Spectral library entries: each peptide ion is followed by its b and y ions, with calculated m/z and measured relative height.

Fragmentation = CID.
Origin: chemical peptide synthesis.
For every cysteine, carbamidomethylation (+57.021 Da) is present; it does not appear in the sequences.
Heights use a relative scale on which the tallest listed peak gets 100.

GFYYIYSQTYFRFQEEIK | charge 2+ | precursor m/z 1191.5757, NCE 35
368.160|21 b3
389.239|7 y3
518.282|11 y4
531.224|28 b4
630.325|3 y9++
644.308|30 b5
646.341|10 y5
680.848|4 y10++
744.878|5 y11++
788.394|11 y12++
793.409|32 y6
795.375|14 b12++
807.371|23 b6
868.909|3 b13++
869.925|22 y13++
894.403|14 b7
926.467|27 y14++
932.938|13 b14++
949.510|56 y7
997.460|12 b15++
1007.999|50 y15++
1022.462|10 b8
1061.981|17 b16++
1089.531|39 y16++
1096.579|55 y8
1118.523|27 b17++
1123.510|18 b9
1259.642|56 y9
1286.573|7 b10
1360.690|67 y10
1433.641|8 b11
1488.748|30 y11
1575.780|100 y12
1589.742|55 b12
1736.811|23 b13
1738.844|77 y13
1851.928|19 y14
1864.869|32 b14
1993.912|37 b15

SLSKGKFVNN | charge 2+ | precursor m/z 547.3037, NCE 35
201.123|17 b2
237.140|8 b5++
247.104|16 y2
288.155|7 b3
301.187|2 b6++
311.171|5 y5++
339.682|2 y6++
346.172|10 y3
403.730|9 y7++
416.250|12 b4
424.255|5 b8++
447.246|100 y8++
473.272|22 b5
481.277|61 b9++
493.241|13 y4
503.788|23 y9++
601.367|15 b6
621.336|7 y5
678.357|75 y6
748.435|12 b7
806.452|19 y7
847.504|36 b8
893.484|42 y8
961.547|21 b9

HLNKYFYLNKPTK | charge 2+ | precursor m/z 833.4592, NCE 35
248.160|1 y2
251.150|23 b2
345.213|55 y3
365.193|9 b3
402.214|5 b6++
432.253|3 y7++
473.308|17 y4
483.745|1 b7++
493.288|22 b4
540.287|14 b8++
587.351|18 y5
597.309|5 b9++
651.366|14 y10++
656.352|8 b5
661.356|10 b10++
700.435|42 y6
708.388|18 y11++
709.883|16 b11++
760.406|32 b12++
764.930|32 y12++
803.420|42 b6
863.499|39 y7
966.483|29 b7
1010.567|56 y8
1079.567|35 b8
1173.630|87 y9
1193.610|25 b9
1301.725|39 y10
1321.705|78 b10
1415.768|100 y11
1418.758|3 b11
1519.806|1 b12
1528.852|5 y12

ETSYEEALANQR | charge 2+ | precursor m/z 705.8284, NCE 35
303.178|10 y2
417.220|69 y3
481.193|2 b4
488.258|100 y4
547.267|3 y9++
590.783|8 y10++
601.342|51 y5
610.235|7 b5
641.307|2 y11++
672.379|39 y6
739.278|6 b6
801.421|38 y7
810.315|13 b7
923.399|27 b8
930.464|30 y8
994.436|28 b9
1093.527|8 y9
1108.479|6 b10
1180.559|9 y10
1236.538|4 b11

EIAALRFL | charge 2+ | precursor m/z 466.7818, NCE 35
243.134|10 b2
279.170|16 y2
310.200|2 y5++
314.171|3 b3
345.719|17 y6++
385.208|4 b4
401.235|6 b7++
402.261|4 y7++
435.271|100 y3
498.292|3 b5
548.355|73 y4
619.393|20 y5
654.393|3 b6
690.430|35 y6
801.462|4 b7

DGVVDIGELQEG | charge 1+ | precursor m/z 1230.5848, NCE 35
486.219|1 b5
575.267|3 y5
599.304|8 b6
632.289|10 y6
656.325|8 b7
745.373|10 y7
785.368|27 b8
860.400|11 y8
898.452|47 b9
959.468|7 y9
1026.510|38 b10
1058.536|8 y10
1115.558|3 y11
1155.553|100 b11

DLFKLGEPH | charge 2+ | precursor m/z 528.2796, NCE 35
156.077|12 y1
229.118|15 b2
253.130|85 y2
276.642|15 y5++
340.690|8 y6++
376.187|12 b3
382.172|8 y3
402.219|4 b7++
414.224|50 y7++
439.194|46 y4
450.745|8 b8++
470.766|35 y8++
504.282|23 b4
552.278|46 y5
617.366|27 b5
674.387|12 b6
680.373|35 y6
803.430|100 b7
827.441|23 y7
900.483|8 b8

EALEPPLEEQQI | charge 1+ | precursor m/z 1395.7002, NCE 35
750.403|2 b7
856.441|2 y7
879.446|6 b8
953.494|100 y8
1008.488|5 b9
1082.536|4 y9
1136.547|5 b10
1195.620|3 y10
1264.606|11 b11

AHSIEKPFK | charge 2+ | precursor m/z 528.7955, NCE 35
209.103|33 b2
260.168|1 y4++
296.135|7 b3
391.234|11 y3
409.219|1 b4
455.743|7 b8++
493.277|10 y8++
519.329|100 y4
538.262|7 b5
648.372|7 y5
666.357|4 b6
761.456|13 y6
763.410|2 b7
848.488|63 y7
910.478|5 b8

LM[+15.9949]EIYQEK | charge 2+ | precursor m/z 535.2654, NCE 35
261.127|26 b2
276.155|4 y2
390.169|17 b3
404.214|7 y3
405.206|1 y6++
478.723|26 y7++
503.253|63 b4
567.277|37 y4
666.317|4 b5
680.361|25 y5
794.375|3 b6
809.404|100 y6
923.418|3 b7
956.439|7 y7

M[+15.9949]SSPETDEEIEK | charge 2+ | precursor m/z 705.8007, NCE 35
235.075|21 b2
276.155|3 y2
322.107|8 b3
389.239|3 y3
518.282|3 y4
545.251|7 y9++
548.202|2 b5
588.767|14 y10++
647.325|7 y5
762.352|7 y6
764.277|3 b7
863.399|12 y7
992.442|4 y8
1022.362|2 b9
1089.495|100 y9
1135.446|3 b10
1176.527|17 y10
1263.559|2 y11
1264.489|5 b11

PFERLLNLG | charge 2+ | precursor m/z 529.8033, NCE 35
189.123|6 y2
245.128|7 b2
303.166|8 y3
374.171|4 b3
378.724|8 b6++
416.250|4 y4
435.745|100 b7++
481.277|3 y8++
492.287|67 b8++
643.356|13 b5
685.436|8 y6
756.440|50 b6
814.478|27 y7
870.483|40 b7
961.547|10 y8

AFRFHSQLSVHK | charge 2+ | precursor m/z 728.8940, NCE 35
284.172|15 y2
356.211|3 y6++
373.690|2 b6++
375.214|8 b3
383.240|5 y3
437.720|3 b7++
470.272|12 y4
494.262|8 b8++
522.282|5 b4
537.778|7 b9++
541.791|2 y9++
583.356|10 y5
587.312|20 b10++
619.841|5 y10++
655.841|100 b11++
659.341|17 b5
693.375|7 y11++
711.415|78 y6
746.373|3 b6
798.447|14 y7
874.432|12 b7
935.506|5 y8
987.516|20 b8
1074.548|14 b9
1082.574|7 y9
1173.616|95 b10
1310.675|12 b11

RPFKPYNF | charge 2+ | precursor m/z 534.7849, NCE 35
166.086|6 y1
254.161|44 b2
280.129|38 y2
313.692|6 b5++
395.224|38 b6++
401.230|38 b3
443.193|6 y3
452.245|31 b7++
456.734|6 y7++
529.325|100 b4
540.245|25 y4
626.377|25 b5
668.340|12 y5
789.441|100 b6
815.409|12 y6
903.484|3 b7
912.461|34 y7